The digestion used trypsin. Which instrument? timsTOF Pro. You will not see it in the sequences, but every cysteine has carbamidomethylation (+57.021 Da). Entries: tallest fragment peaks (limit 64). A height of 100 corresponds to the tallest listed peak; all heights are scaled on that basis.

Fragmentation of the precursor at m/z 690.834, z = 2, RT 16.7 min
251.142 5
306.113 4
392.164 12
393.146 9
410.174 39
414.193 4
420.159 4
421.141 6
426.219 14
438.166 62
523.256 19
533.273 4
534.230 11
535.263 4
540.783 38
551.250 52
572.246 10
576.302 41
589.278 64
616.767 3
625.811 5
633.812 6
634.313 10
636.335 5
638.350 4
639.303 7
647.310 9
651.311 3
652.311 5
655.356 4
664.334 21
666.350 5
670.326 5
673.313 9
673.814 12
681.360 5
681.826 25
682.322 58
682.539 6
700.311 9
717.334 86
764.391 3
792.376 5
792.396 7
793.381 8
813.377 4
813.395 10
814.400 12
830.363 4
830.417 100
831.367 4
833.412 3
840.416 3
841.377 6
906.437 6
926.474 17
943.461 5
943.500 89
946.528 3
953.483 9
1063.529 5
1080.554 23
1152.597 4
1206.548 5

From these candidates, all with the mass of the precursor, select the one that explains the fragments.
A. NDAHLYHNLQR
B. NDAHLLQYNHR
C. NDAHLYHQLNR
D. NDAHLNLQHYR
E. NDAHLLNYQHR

B. Looking at matched b and y ions, we get 9 for A, 14 for B, 9 for C, 10 for D and 12 for E.

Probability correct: 99%
Ion assignments: 410.174 -> a4; 420.159 -> b4-H2O; 421.141 -> b4-NH3; 426.219 -> y3; 438.166 -> b4; 523.256 -> a5; 534.230 -> b5-NH3; 540.783 -> y8++; 551.250 -> b5; 572.246 -> y4-NH3; 576.302 -> y9++; 589.278 -> y4; 633.812 -> y10++; 634.313 -> y10++ isotope; 636.335 -> a6; 647.310 -> b6-NH3; 664.334 -> b6; 681.826 -> precursor-H2O++; 682.322 -> precursor-NH3++; 700.311 -> y5-NH3; 717.334 -> y5; 764.391 -> a7; 792.396 -> b7; 813.395 -> y6-NH3; 830.417 -> y6; 926.474 -> y7-NH3; 943.500 -> y7; 1063.529 -> y8-NH3; 1080.554 -> y8; 1206.548 -> b10